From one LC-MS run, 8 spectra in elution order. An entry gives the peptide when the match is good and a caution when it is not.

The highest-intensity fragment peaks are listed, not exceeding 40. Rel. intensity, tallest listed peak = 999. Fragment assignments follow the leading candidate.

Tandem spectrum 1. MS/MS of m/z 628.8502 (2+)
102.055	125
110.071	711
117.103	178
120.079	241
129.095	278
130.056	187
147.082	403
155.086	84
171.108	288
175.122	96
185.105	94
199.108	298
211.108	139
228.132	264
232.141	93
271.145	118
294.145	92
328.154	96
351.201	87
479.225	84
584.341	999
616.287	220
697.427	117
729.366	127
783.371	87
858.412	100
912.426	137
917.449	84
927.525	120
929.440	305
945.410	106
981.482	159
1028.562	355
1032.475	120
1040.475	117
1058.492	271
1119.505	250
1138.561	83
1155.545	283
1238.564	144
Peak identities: 102.055 (imm(E)), 211.108 (b2-17), 228.132 (b2), 351.201 (internal PGPV), 584.341 (y6), 697.427 (y7), 927.525 (y9), 1028.562 (y10)
Best match: VQTTEIPGPVSK as its M+1 isotope, likely

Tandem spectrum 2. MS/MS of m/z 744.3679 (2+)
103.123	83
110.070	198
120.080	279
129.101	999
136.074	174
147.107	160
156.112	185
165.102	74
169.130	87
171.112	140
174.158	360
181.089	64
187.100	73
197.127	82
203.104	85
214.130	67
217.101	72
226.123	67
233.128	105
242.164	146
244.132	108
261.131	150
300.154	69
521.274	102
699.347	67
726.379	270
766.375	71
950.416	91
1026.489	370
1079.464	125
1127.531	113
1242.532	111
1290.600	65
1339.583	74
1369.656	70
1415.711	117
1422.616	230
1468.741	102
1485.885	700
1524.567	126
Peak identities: 129.101 (y1-18), 136.074 (imm(Y)), 197.127 (b2), 244.132 (y2-17), 521.274 (y4), 766.375 (y7), 1026.489 (y9), 1127.531 (y10), 1290.600 (y11), 1369.656 (y12-18)
Best match: VPYTPYTGSPYNK as its M+1 isotope, probable

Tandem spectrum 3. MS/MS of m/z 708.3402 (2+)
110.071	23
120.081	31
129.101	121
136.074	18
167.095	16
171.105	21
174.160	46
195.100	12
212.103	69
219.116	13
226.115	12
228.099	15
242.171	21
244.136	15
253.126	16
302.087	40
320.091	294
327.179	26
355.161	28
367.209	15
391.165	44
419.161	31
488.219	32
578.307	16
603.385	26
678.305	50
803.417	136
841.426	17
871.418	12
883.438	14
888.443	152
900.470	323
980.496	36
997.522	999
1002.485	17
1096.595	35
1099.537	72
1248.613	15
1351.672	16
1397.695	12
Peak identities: 120.081 (imm(F)), 320.091 (b3), 355.161 (b4-64), 391.165 (a4), 419.161 (b4), 578.307 (y5), 803.417 (y7), 883.438 (y8-17), 900.470 (y8), 980.496 (y9-17), 997.522 (y9), 1096.595 (y10)
Best match: N[Deamidated]GM[Oxidation]VPPPQQFAGR, probable

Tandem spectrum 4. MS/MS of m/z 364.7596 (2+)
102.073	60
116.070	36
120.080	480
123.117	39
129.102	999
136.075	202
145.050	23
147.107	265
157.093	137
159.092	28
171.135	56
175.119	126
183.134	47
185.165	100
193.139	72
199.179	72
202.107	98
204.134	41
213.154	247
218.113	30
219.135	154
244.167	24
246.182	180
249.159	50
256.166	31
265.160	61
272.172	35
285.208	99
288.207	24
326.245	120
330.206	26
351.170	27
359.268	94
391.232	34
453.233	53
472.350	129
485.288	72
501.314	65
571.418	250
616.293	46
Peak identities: 129.102 (a2), 246.182 (y2), 256.166 (b3), 326.245 (internal VLI), 359.268 (y3), 472.350 (y4), 571.418 (y5)
Best match: GVVLIVK as its M+1 isotope, probable

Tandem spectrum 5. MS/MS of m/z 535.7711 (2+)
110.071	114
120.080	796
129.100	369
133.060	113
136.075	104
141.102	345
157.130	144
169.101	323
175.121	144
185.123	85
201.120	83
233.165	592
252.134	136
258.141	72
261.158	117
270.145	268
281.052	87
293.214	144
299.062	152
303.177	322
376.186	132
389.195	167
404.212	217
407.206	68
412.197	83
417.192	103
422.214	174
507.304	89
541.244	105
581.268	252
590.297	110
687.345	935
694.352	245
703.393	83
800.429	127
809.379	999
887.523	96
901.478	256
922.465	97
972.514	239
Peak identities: 120.080 (imm(F)), 136.075 (imm(Y)), 175.121 (y1), 233.165 (a2), 261.158 (b2), 303.177 (y3), 376.186 (b3), 581.268 (y5), 694.352 (y6), 809.379 (y7), 922.465 (y8)
Best match: FIDIYDGAR as its M+1 isotope, confident

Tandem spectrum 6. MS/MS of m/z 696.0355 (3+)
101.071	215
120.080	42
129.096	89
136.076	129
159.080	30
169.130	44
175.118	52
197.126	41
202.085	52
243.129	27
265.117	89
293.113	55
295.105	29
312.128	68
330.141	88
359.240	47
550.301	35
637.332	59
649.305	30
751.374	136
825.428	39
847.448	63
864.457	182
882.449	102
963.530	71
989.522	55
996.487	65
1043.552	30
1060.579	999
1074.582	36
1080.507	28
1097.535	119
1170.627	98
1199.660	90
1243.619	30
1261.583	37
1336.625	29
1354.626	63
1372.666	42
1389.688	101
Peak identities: 101.071 (imm(Q)), 989.522 (y9), 1199.660 (y11)
Best match: DATQIEINPLSEVVGQDKK as its M+2 isotope, possible

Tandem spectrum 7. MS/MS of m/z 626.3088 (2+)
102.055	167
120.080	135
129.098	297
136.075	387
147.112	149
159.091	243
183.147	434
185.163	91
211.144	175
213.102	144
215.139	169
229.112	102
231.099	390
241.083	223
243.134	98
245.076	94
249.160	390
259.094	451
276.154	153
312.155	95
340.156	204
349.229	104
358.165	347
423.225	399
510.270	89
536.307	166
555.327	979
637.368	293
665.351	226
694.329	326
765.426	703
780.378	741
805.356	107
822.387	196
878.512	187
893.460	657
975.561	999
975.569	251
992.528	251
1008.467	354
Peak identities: 102.055 (a1), 120.080 (imm(F)), 147.112 (y1), 231.099 (a2), 241.083 (b2-18), 259.094 (b2), 276.154 (y2), 358.165 (b3), 423.225 (y3), 536.307 (y4), 665.351 (y5), 780.378 (y6), 893.460 (y7), 992.528 (y8)
Best match: EEVLDEIFEK as its M+1 isotope, probable

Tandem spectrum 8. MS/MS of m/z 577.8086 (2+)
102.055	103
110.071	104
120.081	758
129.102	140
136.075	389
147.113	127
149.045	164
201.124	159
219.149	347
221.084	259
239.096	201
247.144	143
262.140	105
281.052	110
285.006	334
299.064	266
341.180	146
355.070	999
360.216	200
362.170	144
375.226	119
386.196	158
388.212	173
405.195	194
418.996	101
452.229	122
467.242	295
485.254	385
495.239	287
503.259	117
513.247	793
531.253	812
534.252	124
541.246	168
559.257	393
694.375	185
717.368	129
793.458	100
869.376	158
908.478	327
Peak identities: 120.081 (imm(F)), 129.102 (y1-18), 136.075 (imm(Y)), 147.113 (y1), 219.149 (a2), 247.144 (b2), 262.140 (y2), 362.170 (b3), 375.226 (y3), 694.375 (y6), 793.458 (y7), 908.478 (y8)
Best match: VFDVYGVIDK, confident

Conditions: Digest: trypsin.